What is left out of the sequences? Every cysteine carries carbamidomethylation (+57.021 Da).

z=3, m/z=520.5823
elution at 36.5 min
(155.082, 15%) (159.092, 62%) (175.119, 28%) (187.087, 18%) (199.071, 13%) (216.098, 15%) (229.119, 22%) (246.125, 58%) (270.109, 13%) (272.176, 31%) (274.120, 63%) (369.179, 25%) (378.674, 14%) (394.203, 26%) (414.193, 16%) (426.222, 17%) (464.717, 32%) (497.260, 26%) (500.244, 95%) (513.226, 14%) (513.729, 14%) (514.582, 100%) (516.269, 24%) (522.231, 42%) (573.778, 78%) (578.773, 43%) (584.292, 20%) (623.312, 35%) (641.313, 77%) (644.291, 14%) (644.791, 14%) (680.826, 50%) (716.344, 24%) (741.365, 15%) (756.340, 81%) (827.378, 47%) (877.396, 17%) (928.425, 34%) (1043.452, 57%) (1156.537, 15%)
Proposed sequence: QADVFPDRDHFGR
Probability: 99%
PTMs: none | Formula: C68H98N22O21 | Calculated mass: 1558.7277 Da | Error: -1.7 ppm | Explained intensity: 33% | Protein match: Methylcrotonoyl-CoA carboxylase beta chain, mitochondrial (MCCC2, Q9HCC0) | Location: 181-193 | Protein's organism: Homo sapiens | Measured neutral mass: 1558.725 Da | Order not fixed by the main ion series: P6-D7, R8-D9, H10-G12
Annotated peaks: 514.582 parent-H2O^3+, 500.244 y8^2+, 573.778 y9^2+, 680.826 y11^2+, 623.312 y10^2+, 175.119 y1, 394.203 y6^2+, 516.269 y4, 716.344 y12^2+
Likely interfering peptide: GASWIDTADGSANHR, 3+, precursor 519.91. Ions: 216.098 b3, 426.222 y3, 497.260 y4, 584.292 y5, 641.313 y6, 756.340 y7, 827.378 y8, 928.425 y9, 1043.452 y10, 1156.537 y11

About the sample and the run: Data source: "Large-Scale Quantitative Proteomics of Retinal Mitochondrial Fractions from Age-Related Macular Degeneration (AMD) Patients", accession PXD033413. The sample was prepared from Homo sapiens. Sample details: material: retinal pigment epithelium, organelle-enriched fraction; clinical group: early AMD (Minnesota Grading System stage 2). Digestion: trypsin. Analysis was carried out on Orbitrap Fusion Lumos.